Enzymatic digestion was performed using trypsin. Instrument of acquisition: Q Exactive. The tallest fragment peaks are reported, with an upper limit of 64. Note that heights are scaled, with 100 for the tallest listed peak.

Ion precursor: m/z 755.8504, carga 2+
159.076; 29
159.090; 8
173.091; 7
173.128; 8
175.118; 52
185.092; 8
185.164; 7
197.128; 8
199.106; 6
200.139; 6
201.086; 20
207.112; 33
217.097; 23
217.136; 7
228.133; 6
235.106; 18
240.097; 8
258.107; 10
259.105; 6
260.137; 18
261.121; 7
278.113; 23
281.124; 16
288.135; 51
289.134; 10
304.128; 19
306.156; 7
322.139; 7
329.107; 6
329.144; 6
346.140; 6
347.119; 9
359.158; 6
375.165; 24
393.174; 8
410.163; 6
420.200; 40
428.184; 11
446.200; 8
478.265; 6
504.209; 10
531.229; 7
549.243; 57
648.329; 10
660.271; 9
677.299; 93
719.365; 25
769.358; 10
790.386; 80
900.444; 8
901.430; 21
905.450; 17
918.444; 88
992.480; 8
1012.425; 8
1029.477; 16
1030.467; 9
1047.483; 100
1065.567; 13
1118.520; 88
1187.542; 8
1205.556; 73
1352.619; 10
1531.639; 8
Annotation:
175.118	y(1) +R
306.156	y(2) +M
420.200	y(3) +N
549.243	y(4) +E
677.299	y(5) +Q
790.386	y(6) +L
918.444	y(7) +Q
1047.483	y(8) +E
1118.520	y(9) +A
1352.619	y(11) +FS
159.076	b(2) +AS
393.174	b(4) +FS
289.134	y(2)-NH3
531.229	y(4)-H2O
660.271	y(5)-NH3
1029.477	y(8)-H2O
288.135	b(3)-H2O
375.165	b(4)-H2O
446.200	b(5)-H2O
173.091	int(AE-CO)
201.086	int(AE)
207.112	int(SF-CO)
217.097	int(SF-H2O)
235.106	int(SF)
240.097	int(EQ-H2O)
258.107	int(EQ)
304.128	int(SFS-H2O)
322.139	int(SFS)
329.144	int(AEQ)
Best match: ASFSAEQLQENMR
Reliability: 99%
Mods: none; Elemental formula: C62H99N19O23S; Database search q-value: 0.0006